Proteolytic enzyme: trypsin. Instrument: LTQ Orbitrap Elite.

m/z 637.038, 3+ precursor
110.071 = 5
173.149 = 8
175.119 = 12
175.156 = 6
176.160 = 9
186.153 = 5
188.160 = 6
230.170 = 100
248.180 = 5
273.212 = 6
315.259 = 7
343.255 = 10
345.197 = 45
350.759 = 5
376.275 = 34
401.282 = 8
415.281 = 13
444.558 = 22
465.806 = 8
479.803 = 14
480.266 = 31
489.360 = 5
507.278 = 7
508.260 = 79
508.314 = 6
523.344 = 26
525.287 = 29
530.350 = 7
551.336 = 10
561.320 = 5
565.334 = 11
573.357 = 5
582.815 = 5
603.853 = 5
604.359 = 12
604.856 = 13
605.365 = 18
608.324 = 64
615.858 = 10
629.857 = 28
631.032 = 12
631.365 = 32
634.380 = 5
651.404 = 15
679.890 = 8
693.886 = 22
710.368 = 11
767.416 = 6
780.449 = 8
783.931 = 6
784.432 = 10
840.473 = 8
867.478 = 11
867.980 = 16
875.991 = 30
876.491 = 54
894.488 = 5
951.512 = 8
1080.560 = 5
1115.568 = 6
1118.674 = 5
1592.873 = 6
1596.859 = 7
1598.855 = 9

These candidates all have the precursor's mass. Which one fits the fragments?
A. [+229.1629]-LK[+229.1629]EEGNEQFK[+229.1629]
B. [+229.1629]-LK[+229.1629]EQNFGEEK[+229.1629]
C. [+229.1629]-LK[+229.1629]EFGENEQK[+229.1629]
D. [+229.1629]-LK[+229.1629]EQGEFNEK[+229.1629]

[+229.1629]-LK[+229.1629]EEGNEQFK[+229.1629], choice A.

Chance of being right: 0.99
Peak labels:
  230.170 tag ion
  376.275 y1
  631.365 precursor-NH3 3+
  629.857 b7 2+
  523.344 y2
  693.886 b8 2+
  651.404 y3
  479.803 b4 2+
  415.281 b3 2+
  631.032 precursor-H2O 3+
  565.334 b6 2+
  343.255 b1
  784.432 y9 2+ M+1
  951.512 y6
  780.449 y4
  315.259 a1
  767.416 b9 2+
  508.314 b5 2+
  783.931 y9 2+
  350.759 b2 2+
  1080.560 y7
  634.380 y3-NH3
  894.488 y5